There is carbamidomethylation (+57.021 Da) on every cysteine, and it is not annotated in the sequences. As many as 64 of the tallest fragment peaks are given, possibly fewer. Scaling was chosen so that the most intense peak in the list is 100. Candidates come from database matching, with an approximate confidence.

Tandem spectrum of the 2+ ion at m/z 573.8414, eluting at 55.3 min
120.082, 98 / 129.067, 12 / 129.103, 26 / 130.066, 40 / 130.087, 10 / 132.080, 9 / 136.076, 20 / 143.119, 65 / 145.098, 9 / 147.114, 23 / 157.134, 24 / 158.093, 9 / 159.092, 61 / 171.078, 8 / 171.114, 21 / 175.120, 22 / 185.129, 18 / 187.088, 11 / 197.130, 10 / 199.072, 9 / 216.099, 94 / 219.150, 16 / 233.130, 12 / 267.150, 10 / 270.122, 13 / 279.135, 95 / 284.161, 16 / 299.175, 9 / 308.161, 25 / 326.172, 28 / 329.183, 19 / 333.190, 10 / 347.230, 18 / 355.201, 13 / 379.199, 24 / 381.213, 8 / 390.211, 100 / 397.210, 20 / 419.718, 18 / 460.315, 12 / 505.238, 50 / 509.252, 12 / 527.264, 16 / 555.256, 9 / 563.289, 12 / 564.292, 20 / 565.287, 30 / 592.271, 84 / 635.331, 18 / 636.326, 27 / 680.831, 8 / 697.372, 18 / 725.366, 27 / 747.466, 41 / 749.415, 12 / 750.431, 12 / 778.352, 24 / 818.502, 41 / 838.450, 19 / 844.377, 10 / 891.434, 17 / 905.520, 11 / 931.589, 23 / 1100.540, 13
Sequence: TNLASTVLSLK
Confidence: very high
Elemental formula: C50H91N13O17 | Matched intensity: 20% | Protein: ATP-dependent RNA helicase DHX8 (DHX8, Q14562) | Position in protein: 923-933 | Organism: Homo sapiens | Residues whose order the peaks leave open: T1-N2, S5-V7, S9-L10
Fragment assignments: b2 216.10; y8 818.50; y7 747.47; y1-H2O 129.10; y9 931.59; y1 147.11; b3 329.18; y3 347.23; y4 460.32; y1-NH3 130.09; b2-NH3 199.07

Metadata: Source organism: Homo sapiens. Digested with trypsin. Peptides were fragmented with HCD and the spectra were recorded on Q Exactive.